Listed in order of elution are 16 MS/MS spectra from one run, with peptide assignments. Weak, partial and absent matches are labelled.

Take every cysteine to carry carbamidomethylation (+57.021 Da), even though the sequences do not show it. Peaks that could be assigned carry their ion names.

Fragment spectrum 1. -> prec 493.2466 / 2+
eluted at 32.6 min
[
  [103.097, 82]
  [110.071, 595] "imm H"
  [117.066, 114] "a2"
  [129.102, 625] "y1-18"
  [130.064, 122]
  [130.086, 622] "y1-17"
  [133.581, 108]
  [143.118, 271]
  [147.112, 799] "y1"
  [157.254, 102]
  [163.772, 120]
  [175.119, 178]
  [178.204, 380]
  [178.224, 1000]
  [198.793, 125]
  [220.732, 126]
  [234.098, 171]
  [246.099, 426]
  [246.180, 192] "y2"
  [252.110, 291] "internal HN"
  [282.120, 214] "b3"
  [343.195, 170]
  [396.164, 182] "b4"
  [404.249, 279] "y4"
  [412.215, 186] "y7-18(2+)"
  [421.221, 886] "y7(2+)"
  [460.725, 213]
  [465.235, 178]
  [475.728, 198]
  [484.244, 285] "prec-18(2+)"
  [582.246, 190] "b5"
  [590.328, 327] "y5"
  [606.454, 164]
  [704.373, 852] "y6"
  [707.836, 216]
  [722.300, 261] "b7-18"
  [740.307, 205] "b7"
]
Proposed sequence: GSHNWGTVK (confidence 99%)
Cleavages seen: 6 of 8; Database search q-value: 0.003; Source protein: SERPINE1 mRNA-binding protein 1 (SERBP1, Q8NC51); Organism: Homo sapiens

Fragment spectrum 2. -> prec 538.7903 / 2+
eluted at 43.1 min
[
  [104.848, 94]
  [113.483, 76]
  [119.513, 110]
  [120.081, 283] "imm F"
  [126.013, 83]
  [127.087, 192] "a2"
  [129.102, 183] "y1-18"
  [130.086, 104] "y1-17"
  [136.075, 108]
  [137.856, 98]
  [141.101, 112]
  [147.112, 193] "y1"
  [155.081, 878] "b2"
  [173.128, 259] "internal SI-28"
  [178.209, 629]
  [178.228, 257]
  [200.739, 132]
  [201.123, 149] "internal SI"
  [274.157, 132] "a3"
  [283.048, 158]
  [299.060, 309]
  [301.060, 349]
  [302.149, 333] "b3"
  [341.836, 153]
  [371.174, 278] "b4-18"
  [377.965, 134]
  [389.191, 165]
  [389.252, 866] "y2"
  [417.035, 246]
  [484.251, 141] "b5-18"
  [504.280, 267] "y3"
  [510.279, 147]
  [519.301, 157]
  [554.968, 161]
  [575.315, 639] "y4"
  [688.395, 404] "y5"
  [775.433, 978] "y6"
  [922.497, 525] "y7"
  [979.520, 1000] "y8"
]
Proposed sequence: PGFSIADK[GG]K (confidence 99%)
Cleavages seen: 8 of 8; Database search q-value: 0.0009; Source protein: Large ribosomal subunit protein uL5 (RPL11, P62913); Organism: Homo sapiens

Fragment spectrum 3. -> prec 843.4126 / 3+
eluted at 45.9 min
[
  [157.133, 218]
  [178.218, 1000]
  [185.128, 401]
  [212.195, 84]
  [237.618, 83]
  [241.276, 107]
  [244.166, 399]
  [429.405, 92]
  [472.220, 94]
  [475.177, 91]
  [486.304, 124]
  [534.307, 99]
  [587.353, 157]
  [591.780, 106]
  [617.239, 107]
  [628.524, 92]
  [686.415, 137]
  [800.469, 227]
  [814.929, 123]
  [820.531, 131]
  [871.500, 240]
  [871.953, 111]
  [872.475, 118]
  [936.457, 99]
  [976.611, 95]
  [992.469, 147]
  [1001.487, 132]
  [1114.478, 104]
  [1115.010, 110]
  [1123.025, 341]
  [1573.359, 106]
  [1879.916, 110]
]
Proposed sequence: no peptide assigned

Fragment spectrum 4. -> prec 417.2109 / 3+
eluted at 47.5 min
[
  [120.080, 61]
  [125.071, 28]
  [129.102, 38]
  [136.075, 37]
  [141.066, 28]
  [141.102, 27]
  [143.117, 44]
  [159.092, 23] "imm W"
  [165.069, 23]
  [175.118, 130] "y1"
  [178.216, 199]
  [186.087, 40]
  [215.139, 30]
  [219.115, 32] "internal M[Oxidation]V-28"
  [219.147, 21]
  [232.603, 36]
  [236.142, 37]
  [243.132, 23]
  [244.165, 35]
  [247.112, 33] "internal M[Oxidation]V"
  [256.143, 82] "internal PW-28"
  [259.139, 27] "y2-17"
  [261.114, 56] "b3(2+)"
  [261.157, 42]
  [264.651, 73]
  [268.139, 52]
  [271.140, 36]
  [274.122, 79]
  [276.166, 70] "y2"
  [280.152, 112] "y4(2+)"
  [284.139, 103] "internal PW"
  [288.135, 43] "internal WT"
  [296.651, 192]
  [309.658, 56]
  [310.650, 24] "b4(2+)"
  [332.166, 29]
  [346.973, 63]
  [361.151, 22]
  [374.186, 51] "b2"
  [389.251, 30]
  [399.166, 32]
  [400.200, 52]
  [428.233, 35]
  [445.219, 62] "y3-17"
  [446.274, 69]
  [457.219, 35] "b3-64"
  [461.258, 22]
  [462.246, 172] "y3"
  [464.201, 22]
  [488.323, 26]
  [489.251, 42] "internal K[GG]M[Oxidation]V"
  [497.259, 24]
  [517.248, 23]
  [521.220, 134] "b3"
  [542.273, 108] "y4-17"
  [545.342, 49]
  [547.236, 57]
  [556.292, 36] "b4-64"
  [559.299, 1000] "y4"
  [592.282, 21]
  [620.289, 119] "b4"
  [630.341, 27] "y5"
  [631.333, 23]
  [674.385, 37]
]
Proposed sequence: MK[GG]M[Oxidation]VAPWTR (confidence 95%)
Cleavages seen: 7 of 8; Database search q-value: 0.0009; Source protein: Lysosomal-associated transmembrane protein 4B (LAPTM4B, Q86VI4); Organism: Homo sapiens

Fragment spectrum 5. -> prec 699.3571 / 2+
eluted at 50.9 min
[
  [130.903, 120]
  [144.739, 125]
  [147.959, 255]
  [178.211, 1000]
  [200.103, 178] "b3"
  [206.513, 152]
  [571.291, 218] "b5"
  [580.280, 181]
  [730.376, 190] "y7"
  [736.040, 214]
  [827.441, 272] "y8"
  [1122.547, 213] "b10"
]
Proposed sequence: GAAK[GG]EPPPPYVSA (confidence 75%)

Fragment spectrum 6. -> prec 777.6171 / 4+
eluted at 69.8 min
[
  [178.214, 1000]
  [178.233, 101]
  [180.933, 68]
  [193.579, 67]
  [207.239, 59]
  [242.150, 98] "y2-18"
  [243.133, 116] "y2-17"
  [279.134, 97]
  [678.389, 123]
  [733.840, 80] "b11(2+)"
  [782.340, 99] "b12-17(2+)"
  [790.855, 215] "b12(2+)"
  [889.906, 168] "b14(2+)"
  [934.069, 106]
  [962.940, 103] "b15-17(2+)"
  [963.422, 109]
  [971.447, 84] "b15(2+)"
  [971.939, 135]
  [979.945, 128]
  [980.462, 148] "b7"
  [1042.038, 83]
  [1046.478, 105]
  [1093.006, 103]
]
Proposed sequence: HLNK[GG]MQNHGYENPTYK[GG]YLEQMQI (confidence 35%)

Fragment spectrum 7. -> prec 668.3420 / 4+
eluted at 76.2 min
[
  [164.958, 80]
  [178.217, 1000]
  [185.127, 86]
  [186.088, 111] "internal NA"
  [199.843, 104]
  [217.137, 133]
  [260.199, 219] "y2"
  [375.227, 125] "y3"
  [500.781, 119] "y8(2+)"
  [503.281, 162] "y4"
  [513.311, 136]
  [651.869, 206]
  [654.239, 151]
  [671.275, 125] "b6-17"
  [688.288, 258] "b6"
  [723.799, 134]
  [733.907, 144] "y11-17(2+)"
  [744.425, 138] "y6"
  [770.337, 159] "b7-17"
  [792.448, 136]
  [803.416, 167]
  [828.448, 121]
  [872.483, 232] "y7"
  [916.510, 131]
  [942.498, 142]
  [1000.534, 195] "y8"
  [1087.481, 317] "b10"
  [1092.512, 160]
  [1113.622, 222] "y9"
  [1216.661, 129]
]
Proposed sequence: DKDNTNVNADVQK[GG]LQQQLQDIK at M+1 (confidence 75%) or DK[GG]DNTNVNADVQKLQQQLQDIK at M+1 (confidence 15%)
The fragments leave the site open.
Source protein: E3 ubiquitin-protein ligase MIB1 (MIB1, Q86YT6); Organism: Homo sapiens

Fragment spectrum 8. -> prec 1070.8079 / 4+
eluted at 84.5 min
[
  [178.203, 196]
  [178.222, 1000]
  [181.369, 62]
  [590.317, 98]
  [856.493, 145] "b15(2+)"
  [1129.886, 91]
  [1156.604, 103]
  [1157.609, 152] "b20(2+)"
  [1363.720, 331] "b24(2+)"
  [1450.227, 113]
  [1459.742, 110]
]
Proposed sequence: LSAVLHQHKEWIVIGQVDMEALVEK[GG]HLFTVHDWEK at M+1 (confidence 40%) or LSAVLHQHKEWIVIGQVDMEALVEKHLFTVHDWEK[GG] at M+1 (confidence 10%) or LSAVLHQHK[GG]EWIVIGQVDMEALVEKHLFTVHDWEK at M+1 (confidence 5%)
The fragments leave the site open.

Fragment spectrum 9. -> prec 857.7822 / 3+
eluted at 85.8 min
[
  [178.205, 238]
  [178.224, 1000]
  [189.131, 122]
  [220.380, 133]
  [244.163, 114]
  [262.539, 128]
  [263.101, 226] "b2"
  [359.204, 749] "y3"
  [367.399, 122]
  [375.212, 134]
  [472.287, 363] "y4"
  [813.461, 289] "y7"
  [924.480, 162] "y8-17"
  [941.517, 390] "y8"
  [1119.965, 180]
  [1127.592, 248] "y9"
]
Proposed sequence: FDVQLK[GG]DLEK[GG]WQNNLLPSR (confidence 35%)

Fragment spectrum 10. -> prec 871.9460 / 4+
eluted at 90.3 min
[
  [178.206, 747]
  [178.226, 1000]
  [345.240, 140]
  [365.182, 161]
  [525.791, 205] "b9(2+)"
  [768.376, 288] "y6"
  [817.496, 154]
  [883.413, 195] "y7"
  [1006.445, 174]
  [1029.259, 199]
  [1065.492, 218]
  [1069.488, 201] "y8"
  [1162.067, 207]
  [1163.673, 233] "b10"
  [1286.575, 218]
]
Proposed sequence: K[GG]PGRLPDTALPTLQN[Deamidated]GAAVTDLAWDPFDPHR (confidence 55%)

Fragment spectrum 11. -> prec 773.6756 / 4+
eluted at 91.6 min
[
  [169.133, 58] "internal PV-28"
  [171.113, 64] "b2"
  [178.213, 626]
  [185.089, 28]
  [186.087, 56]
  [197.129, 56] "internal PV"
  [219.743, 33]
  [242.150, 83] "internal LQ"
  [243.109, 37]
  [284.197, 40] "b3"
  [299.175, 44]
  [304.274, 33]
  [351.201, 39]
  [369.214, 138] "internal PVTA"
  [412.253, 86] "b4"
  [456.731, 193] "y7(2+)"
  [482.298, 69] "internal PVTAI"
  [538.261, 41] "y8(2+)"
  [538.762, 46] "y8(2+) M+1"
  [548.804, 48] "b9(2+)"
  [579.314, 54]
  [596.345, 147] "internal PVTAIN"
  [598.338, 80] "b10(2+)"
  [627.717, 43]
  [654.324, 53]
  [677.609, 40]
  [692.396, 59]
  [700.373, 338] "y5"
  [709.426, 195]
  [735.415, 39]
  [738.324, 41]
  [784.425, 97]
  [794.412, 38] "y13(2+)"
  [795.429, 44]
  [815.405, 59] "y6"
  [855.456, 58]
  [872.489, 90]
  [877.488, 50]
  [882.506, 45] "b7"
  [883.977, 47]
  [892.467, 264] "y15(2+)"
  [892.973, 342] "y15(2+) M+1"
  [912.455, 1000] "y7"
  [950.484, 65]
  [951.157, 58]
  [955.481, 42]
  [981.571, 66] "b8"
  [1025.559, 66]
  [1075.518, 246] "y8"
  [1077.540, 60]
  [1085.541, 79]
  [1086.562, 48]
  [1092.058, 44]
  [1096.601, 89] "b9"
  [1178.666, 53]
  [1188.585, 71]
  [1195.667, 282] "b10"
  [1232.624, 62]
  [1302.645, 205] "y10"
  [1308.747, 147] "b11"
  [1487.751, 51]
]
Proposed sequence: GILQLDK[GG]VDVIPVTAINLYPDGPEK[GG]R (confidence 75%)

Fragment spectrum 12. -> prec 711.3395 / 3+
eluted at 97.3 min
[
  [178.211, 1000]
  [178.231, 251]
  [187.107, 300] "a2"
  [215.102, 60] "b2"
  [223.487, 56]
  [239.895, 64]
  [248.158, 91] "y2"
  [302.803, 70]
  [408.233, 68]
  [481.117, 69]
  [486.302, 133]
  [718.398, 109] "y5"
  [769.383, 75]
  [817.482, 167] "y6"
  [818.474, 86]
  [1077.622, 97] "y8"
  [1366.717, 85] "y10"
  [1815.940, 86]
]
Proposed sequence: DVYCEVCEFLVK[GG]EVTK (confidence 90%)
Cleavages seen: 6 of 15; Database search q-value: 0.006; Source protein: Prosaposin (PSAP, P07602); Organism: Homo sapiens

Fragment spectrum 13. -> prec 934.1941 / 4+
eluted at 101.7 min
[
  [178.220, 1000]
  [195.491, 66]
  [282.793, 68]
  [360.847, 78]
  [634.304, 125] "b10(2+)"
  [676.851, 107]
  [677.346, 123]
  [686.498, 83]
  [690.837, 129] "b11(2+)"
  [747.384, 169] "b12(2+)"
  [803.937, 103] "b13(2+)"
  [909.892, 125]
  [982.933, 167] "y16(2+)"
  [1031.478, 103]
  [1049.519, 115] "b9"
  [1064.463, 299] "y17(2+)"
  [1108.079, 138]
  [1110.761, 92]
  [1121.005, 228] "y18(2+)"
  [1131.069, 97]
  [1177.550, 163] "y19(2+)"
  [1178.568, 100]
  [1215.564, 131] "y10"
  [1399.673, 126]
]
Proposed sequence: KTDKDYLGQW[Dioxidation]LLIYFGFTHCPDVCPEELEK (confidence 35%)

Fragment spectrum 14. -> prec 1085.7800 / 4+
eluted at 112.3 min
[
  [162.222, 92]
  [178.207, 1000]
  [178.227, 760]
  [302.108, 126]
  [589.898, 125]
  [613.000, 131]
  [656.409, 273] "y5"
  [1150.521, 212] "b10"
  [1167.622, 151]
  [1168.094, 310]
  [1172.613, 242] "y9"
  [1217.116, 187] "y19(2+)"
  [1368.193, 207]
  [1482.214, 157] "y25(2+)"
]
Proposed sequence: TVLNVTDEYDLLDDGGDAVFSQLTEK[GG]DVNCLEPWLIK at M+1 (confidence 60%)

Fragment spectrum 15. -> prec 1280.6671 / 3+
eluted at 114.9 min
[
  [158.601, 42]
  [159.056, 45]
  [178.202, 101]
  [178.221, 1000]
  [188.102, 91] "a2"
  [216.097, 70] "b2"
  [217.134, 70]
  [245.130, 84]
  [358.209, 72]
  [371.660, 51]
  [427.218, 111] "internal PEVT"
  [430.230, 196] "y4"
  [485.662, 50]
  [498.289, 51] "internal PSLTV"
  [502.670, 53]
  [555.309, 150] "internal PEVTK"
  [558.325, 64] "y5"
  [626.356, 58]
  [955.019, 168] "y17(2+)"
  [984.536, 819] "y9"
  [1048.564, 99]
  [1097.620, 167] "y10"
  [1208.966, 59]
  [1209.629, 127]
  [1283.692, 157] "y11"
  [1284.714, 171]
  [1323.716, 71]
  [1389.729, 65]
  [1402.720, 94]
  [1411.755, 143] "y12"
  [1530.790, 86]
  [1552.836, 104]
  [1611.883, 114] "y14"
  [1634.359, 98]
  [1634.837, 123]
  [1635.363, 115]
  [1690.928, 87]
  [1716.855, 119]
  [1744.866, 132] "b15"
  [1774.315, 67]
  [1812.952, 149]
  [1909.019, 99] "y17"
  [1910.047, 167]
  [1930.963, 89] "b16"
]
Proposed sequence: NTPFLYDLVMTHALQWPSLTVQWLPEVTKPEGK at M+1 (confidence 80%)

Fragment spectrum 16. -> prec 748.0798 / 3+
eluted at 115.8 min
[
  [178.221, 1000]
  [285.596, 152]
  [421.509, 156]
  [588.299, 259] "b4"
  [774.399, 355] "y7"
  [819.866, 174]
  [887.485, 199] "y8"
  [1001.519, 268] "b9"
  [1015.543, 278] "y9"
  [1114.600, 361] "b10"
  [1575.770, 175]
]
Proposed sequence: HW[Trp->Kynurenin]LFGVLSGLIQIVSPENTK (confidence 35%)

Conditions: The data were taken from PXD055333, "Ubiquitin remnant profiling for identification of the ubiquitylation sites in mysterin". organism=Homo sapiens. Sample conditions: strain: HEK293T; material: cells; genotype: mysterin RING finger and RZ finger mutant (H4014N/H4509A) overexpression; extract: K-ε-GG ubiquitin remnant peptide enrichment. Digestion of the proteins employed trypsin. Acquired on Orbitrap Fusion Lumos with HCD.